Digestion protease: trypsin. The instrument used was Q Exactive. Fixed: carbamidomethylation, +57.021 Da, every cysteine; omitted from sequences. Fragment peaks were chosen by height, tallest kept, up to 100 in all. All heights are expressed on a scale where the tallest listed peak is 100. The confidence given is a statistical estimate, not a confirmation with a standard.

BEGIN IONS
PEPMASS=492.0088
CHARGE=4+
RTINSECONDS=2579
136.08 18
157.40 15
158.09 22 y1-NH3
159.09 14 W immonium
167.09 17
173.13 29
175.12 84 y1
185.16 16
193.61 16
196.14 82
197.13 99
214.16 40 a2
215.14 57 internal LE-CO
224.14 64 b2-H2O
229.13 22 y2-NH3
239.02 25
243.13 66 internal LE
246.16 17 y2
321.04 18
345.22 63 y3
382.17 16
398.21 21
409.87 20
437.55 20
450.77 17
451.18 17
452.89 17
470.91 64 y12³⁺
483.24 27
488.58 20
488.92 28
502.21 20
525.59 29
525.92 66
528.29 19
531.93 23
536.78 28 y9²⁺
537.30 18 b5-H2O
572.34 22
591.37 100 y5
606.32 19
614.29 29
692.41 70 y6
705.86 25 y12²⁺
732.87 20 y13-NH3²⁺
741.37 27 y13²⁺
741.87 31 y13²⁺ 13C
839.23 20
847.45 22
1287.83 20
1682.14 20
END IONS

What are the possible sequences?
1) QLLEASNHWGHTVFVAR (prob. 99%)

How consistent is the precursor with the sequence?
Theoretical m/z 492.0077; mass error +2.2 ppm.

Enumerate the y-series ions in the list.
y1, y2, y3, y5, y6, y9, y12 and y13.